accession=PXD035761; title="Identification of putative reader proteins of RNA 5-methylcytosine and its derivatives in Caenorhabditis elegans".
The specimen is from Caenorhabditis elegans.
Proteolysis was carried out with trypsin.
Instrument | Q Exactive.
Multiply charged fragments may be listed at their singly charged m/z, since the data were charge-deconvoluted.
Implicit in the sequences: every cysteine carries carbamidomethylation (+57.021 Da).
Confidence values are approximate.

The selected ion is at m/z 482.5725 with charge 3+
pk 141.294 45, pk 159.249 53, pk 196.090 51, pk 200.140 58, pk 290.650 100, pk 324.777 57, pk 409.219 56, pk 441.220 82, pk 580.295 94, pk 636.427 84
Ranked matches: unassigned